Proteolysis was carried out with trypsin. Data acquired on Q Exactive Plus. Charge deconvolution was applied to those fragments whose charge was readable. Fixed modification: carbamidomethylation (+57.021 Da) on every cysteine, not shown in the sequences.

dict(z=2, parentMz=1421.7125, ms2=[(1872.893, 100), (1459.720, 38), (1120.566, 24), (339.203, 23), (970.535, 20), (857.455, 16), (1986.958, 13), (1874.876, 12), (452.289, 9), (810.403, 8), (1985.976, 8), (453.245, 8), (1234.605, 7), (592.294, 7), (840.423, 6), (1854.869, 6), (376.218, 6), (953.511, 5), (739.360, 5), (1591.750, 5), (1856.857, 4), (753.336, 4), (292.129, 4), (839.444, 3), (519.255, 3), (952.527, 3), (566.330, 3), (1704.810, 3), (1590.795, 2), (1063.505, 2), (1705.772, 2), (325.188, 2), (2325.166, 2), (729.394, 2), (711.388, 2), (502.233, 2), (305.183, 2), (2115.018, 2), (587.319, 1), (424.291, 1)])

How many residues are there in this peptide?
Peptide length = 27 residues.

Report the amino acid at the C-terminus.
K (lysine).

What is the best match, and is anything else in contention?
SFGINPLQIPANMPQNPNVAFSEASAK - very high

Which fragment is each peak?
292.129 (b3), 305.183 (y3), 325.188 (int. INP), 339.203 (int. PLQ), 376.218 (y4), 452.289 (int. PLQI), 453.245 (int. NPLQ), 502.233 (b5-17), 519.255 (b5), 592.294 (y6), 711.388 (b7-18), 729.394 (b7), 739.360 (y7), 810.403 (y8), 839.444 (b8-18), 840.423 (b8-17), 857.455 (b8), 952.527 (b9-18), 953.511 (b9-17), 970.535 (b9), 1120.566 (y11), 1234.605 (y12), 1459.720 (y14), 1590.795 (b15-18), 1704.810 (y16), 1854.869 (y18-18), 1872.893 (y18), 1985.976 (y19)

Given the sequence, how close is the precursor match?
Theoretical m/z 1421.7133; mass error -0.5 ppm.